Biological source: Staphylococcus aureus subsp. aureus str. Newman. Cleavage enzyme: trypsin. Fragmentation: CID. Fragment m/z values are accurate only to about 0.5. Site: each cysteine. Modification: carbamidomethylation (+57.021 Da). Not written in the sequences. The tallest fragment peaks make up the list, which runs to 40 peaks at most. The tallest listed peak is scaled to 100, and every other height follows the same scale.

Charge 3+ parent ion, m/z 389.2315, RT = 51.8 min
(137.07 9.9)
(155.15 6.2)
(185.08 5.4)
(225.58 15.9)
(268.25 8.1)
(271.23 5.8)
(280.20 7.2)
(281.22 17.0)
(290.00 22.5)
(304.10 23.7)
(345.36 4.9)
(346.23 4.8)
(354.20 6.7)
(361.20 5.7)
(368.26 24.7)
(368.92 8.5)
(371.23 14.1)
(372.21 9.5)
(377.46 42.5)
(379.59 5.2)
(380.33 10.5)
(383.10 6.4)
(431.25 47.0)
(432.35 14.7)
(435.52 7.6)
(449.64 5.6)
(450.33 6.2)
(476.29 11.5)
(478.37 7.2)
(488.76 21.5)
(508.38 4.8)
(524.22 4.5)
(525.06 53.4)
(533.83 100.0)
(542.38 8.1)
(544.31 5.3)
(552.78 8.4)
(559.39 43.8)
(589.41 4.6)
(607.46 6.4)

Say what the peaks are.
155.15 (y1 +K(+8)); 268.25 (y2 +I); 431.25 (y3 +Y); 559.39 (y4 +Q); 280.20 (y4++); 533.83 (y8++); 478.37 (b4); 607.46 (b5 +E); 304.10 (b5++); 368.26 (b6++ +Q); 137.07 (y1-H2O); 542.38 (y4-NH3); 525.06 (y8-H2O++); 589.41 (b5-H2O); 432.35 (y3 isotope)

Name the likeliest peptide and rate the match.
VK(+8)EIEQYIK(+8)
Reliability: 99%

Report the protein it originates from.
Uncharacterized protein (NWMN_0243, A0A0H3KDU9), residues 151 to 159 (other genes whose proteins hold it: 4).